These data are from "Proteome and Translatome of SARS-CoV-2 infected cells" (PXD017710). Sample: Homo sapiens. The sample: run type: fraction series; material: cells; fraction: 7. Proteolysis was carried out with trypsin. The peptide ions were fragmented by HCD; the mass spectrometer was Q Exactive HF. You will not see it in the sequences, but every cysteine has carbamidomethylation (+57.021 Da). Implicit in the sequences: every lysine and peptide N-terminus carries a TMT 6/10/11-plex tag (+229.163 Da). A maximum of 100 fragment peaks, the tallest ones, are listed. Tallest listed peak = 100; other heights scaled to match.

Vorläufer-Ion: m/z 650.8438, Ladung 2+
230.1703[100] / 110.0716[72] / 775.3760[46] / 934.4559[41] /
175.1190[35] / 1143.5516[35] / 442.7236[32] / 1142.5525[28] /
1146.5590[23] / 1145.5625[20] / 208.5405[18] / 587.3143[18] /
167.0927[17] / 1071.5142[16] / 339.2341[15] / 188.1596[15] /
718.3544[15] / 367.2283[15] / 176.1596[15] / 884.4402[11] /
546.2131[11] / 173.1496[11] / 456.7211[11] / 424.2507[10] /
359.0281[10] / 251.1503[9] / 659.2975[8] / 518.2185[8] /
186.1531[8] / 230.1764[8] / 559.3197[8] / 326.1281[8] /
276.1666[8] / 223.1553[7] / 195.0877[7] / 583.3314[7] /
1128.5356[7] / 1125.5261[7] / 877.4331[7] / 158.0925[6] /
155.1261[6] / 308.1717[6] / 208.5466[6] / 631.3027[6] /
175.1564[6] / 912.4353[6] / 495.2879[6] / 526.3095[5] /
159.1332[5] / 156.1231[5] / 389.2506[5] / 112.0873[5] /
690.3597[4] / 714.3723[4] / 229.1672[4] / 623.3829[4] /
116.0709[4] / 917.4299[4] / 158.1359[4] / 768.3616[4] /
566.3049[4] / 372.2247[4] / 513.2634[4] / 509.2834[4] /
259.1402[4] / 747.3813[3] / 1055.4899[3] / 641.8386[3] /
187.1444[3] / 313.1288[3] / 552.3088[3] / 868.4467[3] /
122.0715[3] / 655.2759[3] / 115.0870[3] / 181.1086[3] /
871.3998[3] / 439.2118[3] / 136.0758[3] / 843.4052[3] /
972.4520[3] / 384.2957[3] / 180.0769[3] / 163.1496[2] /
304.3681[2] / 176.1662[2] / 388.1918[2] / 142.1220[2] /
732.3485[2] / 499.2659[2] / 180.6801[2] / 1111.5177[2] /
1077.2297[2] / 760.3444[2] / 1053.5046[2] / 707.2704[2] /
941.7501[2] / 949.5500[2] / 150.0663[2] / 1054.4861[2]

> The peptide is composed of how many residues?
9 amino acid residues.

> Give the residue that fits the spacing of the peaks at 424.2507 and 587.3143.
The peaks are 163.0636 apart, matching tyrosine (Y) with residue mass 163.0633.

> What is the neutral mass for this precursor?
Taking the proton mass 1.00728 off the m/z and then multiplying by 2 gives 1299.673 Da.

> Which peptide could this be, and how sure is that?
HGYMGHLTR (confidence 99%)

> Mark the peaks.
110.07 [immonium H], 112.09 [immonium R-NH3], 136.08 [immonium Y], 158.09 [y1-NH3], 175.12 [y1], 230.17 [cleaved tag], 259.14 [y2-NH3], 276.17 [y2], 308.17 [int. GHL], 326.13 [int. MGH], 339.23 [a1], 367.23 [b1], 372.22 [y3-NH3], 388.19 [b5++], 389.25 [y3], 424.25 [b2], 439.21 [int. MGHL], 456.72 [b6++], 509.28 [y4-NH3], 513.26 [b7++], 526.31 [y4], 559.32 [a3], 566.30 [y5-NH3], 583.33 [y5], 587.31 [b3], 641.84 [prec-H2O++], 690.36 [a4], 714.37 [y6], 718.35 [b4], 747.38 [a5], 775.38 [b5], 877.43 [y7], 884.44 [a6], 912.44 [b6], 917.43 [y8-NH3], 934.46 [y8]

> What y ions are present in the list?
y1, y2, y3, y4, y5, y6, y7 and y8.

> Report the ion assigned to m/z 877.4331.
It is y7 at m/z 877.4331: the last 7 residues (YMGHLTR), charge 1+.

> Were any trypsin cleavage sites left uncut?
No site was missed.

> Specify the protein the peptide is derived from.
Serine/threonine-protein phosphatase 6 regulatory subunit 3 (PPP6R3, Q5H9R7), residues 455 to 463.